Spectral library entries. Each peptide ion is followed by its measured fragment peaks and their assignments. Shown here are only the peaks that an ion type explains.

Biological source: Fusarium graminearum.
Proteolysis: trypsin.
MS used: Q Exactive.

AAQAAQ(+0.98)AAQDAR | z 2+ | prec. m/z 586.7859
- 101.072 (1.000) Imm-Q
- 831.398 (0.958) y8
- 902.436 (0.865) y9
- 246.157 (0.748) y2
- 760.359 (0.726) y7
- 271.141 (0.683) b3
- 631.317 (0.641) y6
- 143.082 (0.411) b2
- 560.280 (0.411) y5
- 84.045 (0.389) Imm-Q-NH3
- 115.087 (0.354) a2
- 200.104 (0.341) internal AQ
- 342.178 (0.287) b4
- 175.120 (0.263) y1
- 506.747 (0.259) y10-H2O^2+
- 489.243 (0.166) y4
- 201.088 (0.141) internal AQ(+0.98)
- 254.114 (0.135) b3-NH3
- 361.183 (0.129) y3
- 325.151 (0.127) b4-NH3
- 1013.458 (0.114) y10-NH3
- 272.125 (0.112) internal AAQ(+0.98)
- 742.347 (0.090) y7-H2O
- 1030.490 (0.088) y10
- 343.164 (0.080) internal AAQ(+0.98)A
- 173.092 (0.077) internal AQ(+0.98)-CO
- 172.109 (0.075) internal AQ-CO
- 253.131 (0.064) b3-H2O
- 472.218 (0.060) y4-NH3
- 396.190 (0.053) b5-NH3
Certainty: 99%

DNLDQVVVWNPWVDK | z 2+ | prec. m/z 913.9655
- 644.342 (1.000) y5
- 230.078 (0.657) b2
- 1142.602 (0.533) y9
- 944.465 (0.435) y7
- 758.386 (0.389) y6
- 1043.534 (0.385) y8
- 343.162 (0.296) b3
- 685.316 (0.184) b6
- 284.142 (0.180) internal PW
- 361.209 (0.177) y3
- 498.237 (0.163) internal PWVD
- 458.190 (0.160) b4
- 1241.677 (0.146) y10
- 668.290 (0.146) b6-NH3
- 441.163 (0.132) b4-NH3
- 262.140 (0.132) y2
- 159.092 (0.128) Imm-W
- 586.249 (0.128) b5
- 383.210 (0.121) internal PWV
- 244.093 (0.111) internal DQ
- 357.176 (0.102) internal LDQ
- 326.134 (0.097) b3-NH3
- 569.223 (0.093) b5-NH3
- 228.135 (0.084) internal NL
- 497.252 (0.084) internal VWNP
- 398.182 (0.084) internal WNP
- 202.083 (0.084) a2
- 741.363 (0.082) y6-NH3
- 1484.767 (0.080) y12
- 298.212 (0.080) internal VVV
- 442.230 (0.079) internal DQVV
- 256.146 (0.079) internal PW-CO
- 213.051 (0.074) b2-NH3
- 147.113 (0.072) y1
- 547.290 (0.072) y4
- 212.067 (0.072) b2-H2O
- 667.301 (0.071) b6-H2O
- 740.376 (0.069) y6-H2O
- 301.131 (0.057) internal WN
- 1369.730 (0.056) y11
- 200.140 (0.052) internal NL-CO
- 766.379 (0.049) b7-H2O
Certainty: 90%

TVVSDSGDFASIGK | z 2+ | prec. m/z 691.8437
- 173.129 (1.000) a2
- 201.124 (0.633) b2
- 1083.499 (0.245) y11
- 1182.568 (0.194) y12
- 881.441 (0.127) y9
- 404.252 (0.124) y4
- 996.466 (0.114) y10
- 129.103 (0.108) y1-H2O
- 120.081 (0.103) Imm-F
- 204.135 (0.097) y2
- 622.357 (0.086) y6
- 187.108 (0.072) y2-NH3
- 794.406 (0.069) y8
- 475.291 (0.053) y5
- 317.219 (0.052) y3
- 300.194 (0.047) b3
- 147.113 (0.038) y1
- 1065.494 (0.025) y11-H2O
- 130.087 (0.025) y1-NH3
- 203.067 (0.023) internal SD
- 1164.556 (0.022) y12-H2O
- 737.391 (0.021) y7
- 391.163 (0.019) internal GDFA
Certainty: 99%